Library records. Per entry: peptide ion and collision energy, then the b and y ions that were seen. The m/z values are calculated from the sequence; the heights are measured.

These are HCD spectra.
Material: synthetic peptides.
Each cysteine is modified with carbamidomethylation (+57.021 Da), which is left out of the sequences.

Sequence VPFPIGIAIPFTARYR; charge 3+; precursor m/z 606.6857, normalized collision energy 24
737.930, 100% [y13++]
811.464, 39% [y14++]
197.128, 17% [b2]
344.197, 17% [b3]
632.862, 15% [y11++]
859.991, 9% [y15++]
689.404, 8% [y12++]
547.809, 4% [y9++]
604.351, 3% [y10++]
455.748, 2% [y7++]
554.334, 2% [b5]
512.290, 1% [y8++]

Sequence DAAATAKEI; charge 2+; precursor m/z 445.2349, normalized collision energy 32
187.071, 100% [b2]
258.108, 39% [b3]
389.239, 25% [y3]
561.324, 20% [y5]
632.361, 18% [y6]
460.277, 13% [y4]
703.398, 13% [y7]
132.102, 9% [y1]
315.166, 6% [b7++]
329.146, 5% [b4]
758.368, 4% [b8]
281.166, 2% [y5++]
261.145, 1% [y2]

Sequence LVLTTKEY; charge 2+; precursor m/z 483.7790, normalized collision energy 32
213.160, 100% [b2]
754.398, 93% [y6]
641.314, 52% [y5]
439.219, 47% [y3]
540.266, 39% [y4]
182.081, 21% [y1]
853.467, 9% [y7]
311.124, 4% [y2]
326.244, 4% [b3]
785.477, 3% [b7]
377.703, 2% [y6++]
427.292, 1% [b4]

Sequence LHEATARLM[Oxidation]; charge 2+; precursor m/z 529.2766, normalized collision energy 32
251.150, 100% [b2]
472.735, 97% [y8++]
807.403, 76% [y7]
678.360, 38% [y6]
380.193, 29% [b3]
607.323, 13% [y5]
506.276, 5% [y4]
451.230, 4% [b4]
390.212, 3% [b7++]
279.137, 2% [y2]
435.238, 2% [y3]
944.462, 1% [y8]